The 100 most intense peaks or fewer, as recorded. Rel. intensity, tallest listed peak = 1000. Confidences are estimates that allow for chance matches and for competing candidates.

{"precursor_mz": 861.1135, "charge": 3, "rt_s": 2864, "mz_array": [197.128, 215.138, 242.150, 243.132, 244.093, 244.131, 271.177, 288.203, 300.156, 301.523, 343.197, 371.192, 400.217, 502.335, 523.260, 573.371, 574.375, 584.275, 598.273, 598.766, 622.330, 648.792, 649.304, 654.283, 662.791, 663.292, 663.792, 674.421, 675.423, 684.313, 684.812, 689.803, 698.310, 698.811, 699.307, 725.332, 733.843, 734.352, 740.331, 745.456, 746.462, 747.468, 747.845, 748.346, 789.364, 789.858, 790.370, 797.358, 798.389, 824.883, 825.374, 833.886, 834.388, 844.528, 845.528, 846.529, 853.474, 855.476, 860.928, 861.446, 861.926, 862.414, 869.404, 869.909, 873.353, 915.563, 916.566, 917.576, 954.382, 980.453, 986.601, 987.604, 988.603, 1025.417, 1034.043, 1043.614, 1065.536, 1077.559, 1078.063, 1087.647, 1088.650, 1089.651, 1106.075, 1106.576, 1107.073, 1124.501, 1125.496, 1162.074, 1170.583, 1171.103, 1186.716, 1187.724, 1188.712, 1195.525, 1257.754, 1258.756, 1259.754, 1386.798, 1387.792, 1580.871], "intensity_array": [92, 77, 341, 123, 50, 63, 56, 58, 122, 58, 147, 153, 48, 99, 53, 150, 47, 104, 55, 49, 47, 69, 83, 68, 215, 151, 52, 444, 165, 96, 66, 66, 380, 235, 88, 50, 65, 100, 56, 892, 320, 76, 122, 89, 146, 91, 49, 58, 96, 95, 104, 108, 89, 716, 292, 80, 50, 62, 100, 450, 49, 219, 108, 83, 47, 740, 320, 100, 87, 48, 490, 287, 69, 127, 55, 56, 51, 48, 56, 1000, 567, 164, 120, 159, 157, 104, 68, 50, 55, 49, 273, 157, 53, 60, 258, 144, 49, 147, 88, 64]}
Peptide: AGIEGSNEDKGHEAVTAAVATATILR (possible) / AGLEGSNEDKGHEAVTAAVATATILR (possible)
I/L variants: identical fragment masses.
Fragment ions (top candidate):
y2 288.203
y4 502.335
y5 573.371
y6 674.421
y7 745.456
y8 844.528
y9 915.563
y10 986.601
y11 1087.647
y12 1186.716
y13 1257.754
y14 1386.798
y16 1580.871
y20²⁺ 1034.043
y21²⁺ 1077.559
y22²⁺ 1106.075
y23²⁺ 1170.583
b3 242.150
b4 371.192
b9 873.353
b12 1195.525
b12²⁺ 598.273
b13²⁺ 662.791
b14²⁺ 698.310
b15²⁺ 747.845
b17²⁺ 833.886
b18²⁺ 869.404
y2-NH3 271.177
y23-NH3²⁺ 1162.074
b13-NH3²⁺ 654.283
b14-NH3²⁺ 689.803
b16-H2O²⁺ 789.364
b17-H2O²⁺ 824.883
b17-NH3²⁺ 825.374
a4 343.197
internal TI-H2O 197.128
internal TI 215.138
internal IE 243.132
internal NE 244.093
internal DK 244.131
internal GIE 300.156
y5 13C 574.375
b13²⁺ 13C 663.292
b13²⁺ 13C2 663.792
y6 13C 675.423
b14²⁺ 13C 698.811
b14²⁺ 13C2 699.307
y7 13C 746.462
y7 13C2 747.468
b15²⁺ 13C 748.346
b16-H2O²⁺ 13C 789.858
b17²⁺ 13C 834.388
y8 13C 845.528
y8 13C2 846.529
b18²⁺ 13C 869.909
y9 13C 916.566
y9 13C2 917.576
y10 13C 987.604
y10 13C2 988.603
y21²⁺ 13C 1078.063
y11 13C 1088.650
y11 13C2 1089.651
y22²⁺ 13C 1106.576
y22²⁺ 13C2 1107.073
y12 13C 1187.724
y13 13C 1258.756
y13 13C2 1259.754
y14 13C 1387.792

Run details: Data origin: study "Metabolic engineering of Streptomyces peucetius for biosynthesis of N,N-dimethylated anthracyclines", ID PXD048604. Organism(s): Streptomyces peucetius subsp. caesius. The proteins had been digested by trypsin. The spectra come from Q Exactive HF, and fragmentation was by HCD.